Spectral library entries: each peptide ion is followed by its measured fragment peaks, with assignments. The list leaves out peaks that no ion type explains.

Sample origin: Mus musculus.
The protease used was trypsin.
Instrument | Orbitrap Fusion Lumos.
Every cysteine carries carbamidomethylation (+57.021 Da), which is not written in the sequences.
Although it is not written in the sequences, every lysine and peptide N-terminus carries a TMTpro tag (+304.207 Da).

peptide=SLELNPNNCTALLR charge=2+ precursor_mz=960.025
m/z:175.120; i:86; assignment:y1
m/z:305.216; i:49; assignment:intact tag
m/z:326.147; i:18; assignment:internal NPN
m/z:364.254; i:19; assignment:a1
m/z:392.248; i:68; assignment:b1
m/z:472.325; i:22; assignment:y4
m/z:505.332; i:29; assignment:b2
m/z:606.381; i:25; assignment:a3
m/z:634.376; i:100; assignment:b3
m/z:747.461; i:43; assignment:b4
m/z:830.423; i:14; assignment:y7-NH3
m/z:861.506; i:83; assignment:b5
m/z:1058.546; i:74; assignment:y9
m/z:1059.547; i:86; assignment:y9 iso1
m/z:1172.589; i:25; assignment:y10
m/z:1173.599; i:36; assignment:y10 iso1
m/z:1285.684; i:25; assignment:y11
Probability: 99%

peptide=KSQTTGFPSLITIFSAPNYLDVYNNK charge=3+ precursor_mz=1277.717
m/z:212.104; i:15; assignment:internal PN
m/z:298.178; i:9; assignment:internal PSL
m/z:305.217; i:12; assignment:intact tag
m/z:375.169; i:14; assignment:internal PNY
m/z:451.321; i:20; assignment:y1
m/z:565.367; i:22; assignment:y2
m/z:577.855; i:12; assignment:b5++
m/z:603.278; i:11; assignment:internal PNYLD
m/z:606.369; i:27; assignment:b6++
m/z:679.408; i:33; assignment:y3
m/z:679.902; i:100; assignment:b7++
m/z:728.427; i:9; assignment:b8++
m/z:737.519; i:13; assignment:b1
m/z:762.938; i:22; assignment:b9-H2O++
m/z:771.946; i:48; assignment:b9++
m/z:819.481; i:27; assignment:b10-H2O++
m/z:828.487; i:40; assignment:b10++
m/z:842.471; i:27; assignment:y4
m/z:885.032; i:26; assignment:b11++
m/z:926.550; i:41; assignment:b12-H2O++
m/z:935.556; i:17; assignment:b12++
m/z:941.548; i:11; assignment:y5
m/z:1053.662; i:7; assignment:b4
m/z:1056.572; i:16; assignment:y6
m/z:1169.668; i:8; assignment:y7
m/z:1211.732; i:9; assignment:b6
m/z:1358.802; i:28; assignment:b7
m/z:1543.824; i:10; assignment:y10
Probability: 99%